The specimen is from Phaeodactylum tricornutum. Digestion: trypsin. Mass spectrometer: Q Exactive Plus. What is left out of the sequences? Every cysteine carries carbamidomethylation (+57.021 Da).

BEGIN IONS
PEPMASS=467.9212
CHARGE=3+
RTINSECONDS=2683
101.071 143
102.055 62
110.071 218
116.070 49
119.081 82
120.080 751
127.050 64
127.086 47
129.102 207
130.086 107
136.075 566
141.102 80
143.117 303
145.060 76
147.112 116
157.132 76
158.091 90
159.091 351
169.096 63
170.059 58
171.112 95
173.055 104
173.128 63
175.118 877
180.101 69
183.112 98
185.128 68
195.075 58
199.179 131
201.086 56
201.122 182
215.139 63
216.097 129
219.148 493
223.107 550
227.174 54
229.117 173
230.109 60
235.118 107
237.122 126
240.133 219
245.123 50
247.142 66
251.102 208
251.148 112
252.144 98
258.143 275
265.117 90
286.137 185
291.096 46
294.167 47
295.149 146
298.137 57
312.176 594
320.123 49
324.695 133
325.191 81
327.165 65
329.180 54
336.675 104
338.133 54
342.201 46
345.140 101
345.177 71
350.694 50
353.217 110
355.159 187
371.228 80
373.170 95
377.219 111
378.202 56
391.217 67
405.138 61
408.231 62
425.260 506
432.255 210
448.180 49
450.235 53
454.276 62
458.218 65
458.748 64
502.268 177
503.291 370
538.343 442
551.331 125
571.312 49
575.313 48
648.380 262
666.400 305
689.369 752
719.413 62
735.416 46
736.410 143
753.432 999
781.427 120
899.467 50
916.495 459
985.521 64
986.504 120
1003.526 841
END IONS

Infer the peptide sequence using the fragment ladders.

For precursor m/z 467.9212 and charge 3+: neutral mass 1400.742 Da.

y series, read from the C-terminus, beginning at water plus a proton (19.018):
y1 175.118: +156.100 = R
y2 312.176: +137.058 = H
y3 425.260: +113.084 = L/I
y4 538.343: +113.083 = L/I
y5 666.400: +128.057 = Q
y6 753.432: +87.032 = S
y7 916.495: +163.063 = Y
y8 1003.526: +87.031 = S
From the last y ion to the whole peptide (MH+): 398.22 = an unresolved gap

b ions, from the N-terminus, starting at a proton (1.007):
b2 229.117: +228.110 = possibly D + L/I, or E + V, or M + P
b3 286.137: +57.020 = G

Between the cleavages of b 286.137 and y 1003.526, by the precursor mass: 113.09 = L/I

So far the sequence reads <228.110>GLSYSQLLHR, with masses in place of the unread parts. Each L may be isoleucine.

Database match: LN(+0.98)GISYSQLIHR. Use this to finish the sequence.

228.110: LN(+0.98), 228.111 by calculation
Its calculated mass is 1400.741 Da, and the precursor gives 1400.742.

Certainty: 98%
Ions assigned:
  101.071 imm(Q)
  110.071 imm(H)
  136.075 imm(Y)
  143.117 int. GI-CO
  145.060 int. N(+0.98)G-CO
  158.091 y1-NH3
  171.112 int. GI
  173.055 int. N(+0.98)G
  175.118 y1
  199.179 int. LI-CO
  201.122 a2
  216.097 int. SQ
  223.107 int. SY-CO
  227.174 int. LI
  229.117 b2
  251.102 int. SY
  251.148 int. IH
  258.143 a3
  286.137 b3
  294.167 y2-H2O
  295.149 y2-NH3
  312.176 y2
  320.123 int. SYS-H2O
  325.191 y5-NH3++
  329.180 int. SQL
  338.133 int. SYS
  373.170 int. N(+0.98)GIS
  377.219 y6++
  408.231 y3-NH3
  425.260 y3
  450.235 y7-NH3++
  458.748 y7++
  502.268 y8++
  538.343 y4
  666.400 y5
  735.416 y6-H2O
  736.410 y6-NH3
  753.432 y6
  899.467 y7-NH3
  916.495 y7
  985.521 y8-H2O
  986.504 y8-NH3
  1003.526 y8